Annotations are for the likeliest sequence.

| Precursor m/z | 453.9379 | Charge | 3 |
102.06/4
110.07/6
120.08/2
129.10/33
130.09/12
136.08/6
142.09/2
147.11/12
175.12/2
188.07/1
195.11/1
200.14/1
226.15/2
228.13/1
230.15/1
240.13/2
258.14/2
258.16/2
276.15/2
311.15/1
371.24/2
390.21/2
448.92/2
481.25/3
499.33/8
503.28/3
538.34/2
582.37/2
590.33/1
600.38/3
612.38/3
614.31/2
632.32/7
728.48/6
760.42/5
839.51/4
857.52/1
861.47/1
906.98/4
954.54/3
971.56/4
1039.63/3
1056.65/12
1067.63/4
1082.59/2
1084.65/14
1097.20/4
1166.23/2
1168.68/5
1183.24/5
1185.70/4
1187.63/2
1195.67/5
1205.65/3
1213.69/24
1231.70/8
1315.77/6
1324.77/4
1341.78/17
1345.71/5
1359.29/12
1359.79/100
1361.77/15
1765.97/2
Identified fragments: 147.11 -> y(1), 276.15 -> y(2), 503.28 -> y(4), 632.32 -> y(5), 760.42 -> y(6), 861.47 -> y(7), 258.16 -> b(2), 371.24 -> b(3), 499.33 -> b(4), 600.38 -> b(5), 728.48 -> b(6), 857.52 -> b(7), 971.56 -> b(8), 1084.65 -> b(9), 1213.69 -> b(10), 129.10 -> y(1)-H2O, 130.09 -> y(1)-NH3, 258.14 -> y(2)-H2O, 614.31 -> y(5)-H2O, 582.37 -> b(5)-H2O, 839.51 -> b(7)-H2O, 954.54 -> b(8)-NH3, 1195.67 -> b(10)-H2O, 1056.65 -> a(9), 1185.70 -> a(10), 1359.79 -> precursor, 102.06 -> Imm-E
First choice: TRLKTKENLEK [99%]
PTMs: none
Molecular formula: C58H106N18O19
Precursor mass error: +2.7 ppm
Matched intensity: 66%
Cleavages seen: 9 of 10
From protein: Caveolae-associated protein 1 (CAVIN1, Q6NZI2)
Taxon: Homo sapiens
Precursor neutral mass: 1358.792 Da

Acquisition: The material is from Homo sapiens. Sample details: material: lung tumor tissue; clinical group: non-small cell lung carcinoma; extract: MHC class I immunoprecipitation (W6/32), eluted peptides. No enzymatic digestion preceded the measurement of these peptides. Acquisition instrument: orbitrap.